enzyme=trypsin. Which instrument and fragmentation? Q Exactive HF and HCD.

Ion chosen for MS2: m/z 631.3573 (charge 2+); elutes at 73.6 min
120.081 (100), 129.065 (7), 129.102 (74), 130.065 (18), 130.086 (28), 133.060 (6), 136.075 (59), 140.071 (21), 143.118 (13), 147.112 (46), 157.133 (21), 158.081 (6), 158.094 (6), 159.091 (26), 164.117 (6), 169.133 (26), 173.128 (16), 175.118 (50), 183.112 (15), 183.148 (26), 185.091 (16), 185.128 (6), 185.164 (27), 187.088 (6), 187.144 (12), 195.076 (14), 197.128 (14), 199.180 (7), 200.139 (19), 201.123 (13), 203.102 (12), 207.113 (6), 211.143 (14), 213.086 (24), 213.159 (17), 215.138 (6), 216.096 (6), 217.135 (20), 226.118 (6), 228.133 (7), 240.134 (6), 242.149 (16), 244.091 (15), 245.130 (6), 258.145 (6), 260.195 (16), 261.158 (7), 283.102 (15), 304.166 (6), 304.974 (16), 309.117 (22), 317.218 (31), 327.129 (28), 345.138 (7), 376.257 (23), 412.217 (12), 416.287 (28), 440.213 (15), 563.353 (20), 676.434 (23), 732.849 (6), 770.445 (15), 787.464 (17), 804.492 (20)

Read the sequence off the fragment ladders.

The precursor m/z of 631.3573 at charge 2+ translates to a neutral mass of 1260.700 Da.

Here is the y series, read from the C-terminus and starting from water plus a proton (19.018):
y1 147.112: +128.094 = K
y2 260.195: +113.083 = L/I
y3 317.218: +57.023 = G
y4 416.287: +99.069 = V
y5 563.353: +147.066 = F
y6 676.434: +113.081 = L/I
y7 804.492: +128.058 = Q
Between the last y ion and the whole peptide (MH+): 457.22 = a gap, left open

Together the steps give <gap 457.22>QLFVGLK, with each open stretch written as its mass. Read L as L or I.

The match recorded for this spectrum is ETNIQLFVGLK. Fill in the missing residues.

Gap 457.22 -> ETNI (457.217)
Whole peptide: calculated 1260.708 Da, measured 1260.700.

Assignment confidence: very high, 99%
Assigned peaks:
- imm. F, 120.081
- y1-H2O, 129.102
- y1, 147.112
- y3, 317.218
- b3-H2O, 327.129
- y4, 416.287
- y1-NH3, 130.086
- b2-H2O, 213.086
- y6, 676.434
- y7, 804.492
- y5, 563.353
- y7-NH3, 787.464
- y2, 260.195
- b4-H2O, 440.213
- a2, 203.102
- b3, 345.138
- int. FVG, 304.166